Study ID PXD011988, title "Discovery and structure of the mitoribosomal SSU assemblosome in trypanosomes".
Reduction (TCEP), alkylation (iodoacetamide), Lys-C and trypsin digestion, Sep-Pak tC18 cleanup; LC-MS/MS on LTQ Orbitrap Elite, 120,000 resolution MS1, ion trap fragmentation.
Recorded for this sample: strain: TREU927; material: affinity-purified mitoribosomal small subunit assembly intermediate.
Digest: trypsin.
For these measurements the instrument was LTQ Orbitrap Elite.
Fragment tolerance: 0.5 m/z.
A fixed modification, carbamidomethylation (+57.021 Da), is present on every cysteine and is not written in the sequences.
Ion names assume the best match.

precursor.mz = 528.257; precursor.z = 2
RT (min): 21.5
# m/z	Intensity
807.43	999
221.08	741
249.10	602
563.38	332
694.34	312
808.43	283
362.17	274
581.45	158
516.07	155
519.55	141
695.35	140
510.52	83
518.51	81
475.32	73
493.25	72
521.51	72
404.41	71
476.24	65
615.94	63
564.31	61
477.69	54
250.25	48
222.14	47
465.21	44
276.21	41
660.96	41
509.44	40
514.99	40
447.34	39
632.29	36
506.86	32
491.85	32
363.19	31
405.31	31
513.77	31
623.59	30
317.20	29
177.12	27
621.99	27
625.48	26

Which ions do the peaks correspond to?
y2 +EK 276.21 | y5 +SAE 563.38 | y6 +M 694.34 | y7 +L 807.43 | y7(2+) 404.41 | b2 +TF 249.10 | b3 +L 362.17 | b4 +M 493.25 | b4-H2O 475.32 | a2 221.08 | precursor-H2O(2+) 519.55 | b3+i 363.19 | y5+i 564.31 | y6+i 695.35 | y7+i 808.43

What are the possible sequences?
TFLMSAEEK
P(correct): 99%

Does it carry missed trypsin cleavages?
Zero.